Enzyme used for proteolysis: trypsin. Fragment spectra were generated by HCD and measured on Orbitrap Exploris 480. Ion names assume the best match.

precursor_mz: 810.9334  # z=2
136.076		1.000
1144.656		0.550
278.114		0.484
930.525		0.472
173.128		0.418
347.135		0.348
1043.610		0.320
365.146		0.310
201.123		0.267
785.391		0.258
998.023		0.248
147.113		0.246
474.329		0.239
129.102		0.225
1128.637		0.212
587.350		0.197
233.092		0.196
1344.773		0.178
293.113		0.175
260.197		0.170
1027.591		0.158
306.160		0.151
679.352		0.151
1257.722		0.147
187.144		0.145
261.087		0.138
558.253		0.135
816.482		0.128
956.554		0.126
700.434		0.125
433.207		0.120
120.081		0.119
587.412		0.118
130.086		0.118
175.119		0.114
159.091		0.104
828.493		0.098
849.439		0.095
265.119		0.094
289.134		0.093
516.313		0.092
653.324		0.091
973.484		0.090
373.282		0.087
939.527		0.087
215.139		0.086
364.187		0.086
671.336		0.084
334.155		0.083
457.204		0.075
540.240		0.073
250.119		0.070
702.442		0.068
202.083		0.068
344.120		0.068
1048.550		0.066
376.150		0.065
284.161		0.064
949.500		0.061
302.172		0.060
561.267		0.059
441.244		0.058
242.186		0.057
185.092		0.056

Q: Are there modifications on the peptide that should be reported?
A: No reportable modification.

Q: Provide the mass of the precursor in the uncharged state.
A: The calculation (m/z − 1.00728) × 2 returns 1619.852 Da.

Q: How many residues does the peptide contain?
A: The peptide has 14 residues.

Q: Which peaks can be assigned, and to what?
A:
ion	m/z
y(1)-H2O	129.10
y(1)-NH3	130.09
immonium Y	136.08
y(1)	147.11
a(2)	173.13
b(2)	201.12
y(2)-H2O	242.19
y(2)	260.20
b(3)	364.19
int(AQQL)	441.24
y(4)	516.31
y(5)	587.35
y(6)	700.43
y(7)	828.49
y(8)-NH3	939.53
y(8)	956.55
y(9)	1027.59
y(10)	1128.64

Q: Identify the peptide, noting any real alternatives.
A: SIYETAQQLAQQIK
Match probability: 99%

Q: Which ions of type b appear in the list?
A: b2 and b3.

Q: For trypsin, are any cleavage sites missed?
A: No site was missed.

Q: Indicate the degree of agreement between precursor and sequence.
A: The error is +0.2 ppm, given a calculated m/z of 810.9332.

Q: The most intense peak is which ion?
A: Identity of m/z 136.076: immonium Y - the immonium ion of tyrosine.